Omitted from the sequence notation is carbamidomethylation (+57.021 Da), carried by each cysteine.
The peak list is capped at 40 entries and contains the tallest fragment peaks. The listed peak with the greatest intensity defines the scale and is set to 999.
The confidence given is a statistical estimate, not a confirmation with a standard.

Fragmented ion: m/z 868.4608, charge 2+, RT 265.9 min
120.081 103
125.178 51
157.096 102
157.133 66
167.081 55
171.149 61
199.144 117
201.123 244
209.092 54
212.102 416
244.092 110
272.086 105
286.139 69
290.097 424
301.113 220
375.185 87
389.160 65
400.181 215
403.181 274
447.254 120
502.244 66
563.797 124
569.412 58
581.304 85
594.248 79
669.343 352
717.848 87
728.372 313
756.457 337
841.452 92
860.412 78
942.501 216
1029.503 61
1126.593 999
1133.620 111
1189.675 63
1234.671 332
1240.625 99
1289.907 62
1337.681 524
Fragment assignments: 447.254 is y4, 756.457 is y7 +PLV, 1133.620 is y10 +FTE, 1234.671 is y11 +T, 290.097 is b3 +SSD, 403.181 is b4 +L, 502.244 is b5 +V, 272.086 is b3-H2O, 375.185 is a4, 120.081 is imm(F)
Best hit: SSDLVTFTEPLVSNVK (probable, 90%)
Modifications: none | Chemical formula: C77H126N18O27 | Monoisotopic mass: 1734.9040 Da | Mass error: +1.8 ppm | Intensity explained: 28% | Bonds covered: 6 of 15 | Precursor neutral mass: 1734.907 Da
Probable co-eluting peptide: VGENPNPSTLFSFATR [z=2] - 157.096 is b2, 286.139 is b3, 400.181 is b4, 581.304 is y5, 728.372 is y6, 841.452 is y7, 942.501 is y8, 1240.625 is y11, 1337.681 is y12

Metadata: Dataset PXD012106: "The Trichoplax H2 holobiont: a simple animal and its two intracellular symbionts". The biological material was derived from Trichoplax sp. H2. Proteolysis: trypsin. Instrument and fragmentation method: Q Exactive, HCD.